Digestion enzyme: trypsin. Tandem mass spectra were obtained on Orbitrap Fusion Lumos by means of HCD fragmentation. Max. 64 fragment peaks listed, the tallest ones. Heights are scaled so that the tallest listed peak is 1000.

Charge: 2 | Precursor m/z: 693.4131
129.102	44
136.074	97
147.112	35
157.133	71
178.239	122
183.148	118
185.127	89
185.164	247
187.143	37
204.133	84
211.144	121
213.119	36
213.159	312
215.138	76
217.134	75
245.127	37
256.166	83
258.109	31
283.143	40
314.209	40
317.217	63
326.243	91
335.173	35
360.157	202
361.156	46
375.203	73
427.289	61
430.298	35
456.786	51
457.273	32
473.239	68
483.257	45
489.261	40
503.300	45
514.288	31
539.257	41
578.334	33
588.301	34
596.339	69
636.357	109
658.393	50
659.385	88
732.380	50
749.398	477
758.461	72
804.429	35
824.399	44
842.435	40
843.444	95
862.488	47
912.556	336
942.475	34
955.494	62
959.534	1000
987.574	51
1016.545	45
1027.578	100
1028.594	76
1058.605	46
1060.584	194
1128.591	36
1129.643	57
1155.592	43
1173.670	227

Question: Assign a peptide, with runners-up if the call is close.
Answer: IVLTPIPLNYSR - 99%

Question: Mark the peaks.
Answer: {"136.074": "Y immonium", "185.164": "a2", "187.143": "internal-LT-CO", "213.159": "b2", "215.138": "internal-LT", "245.127": "y2-NH3", "314.209": "internal-VLT", "326.243": "b3", "375.203": "y6++", "427.289": "b4", "539.257": "y4", "578.334": "y10-H2O++", "732.380": "y6-NH3", "749.398": "y6", "862.488": "y7", "959.534": "y8", "1060.584": "y9", "1173.670": "y10"}
Likely interfering peptide: IPFDPGQSIILGK, charge 2, m/z 692.90; its peaks: y1 147.112, y2 204.133, b2 211.144, y3 317.217, b4 473.239, y9 912.556, b9 955.494, y10 1027.578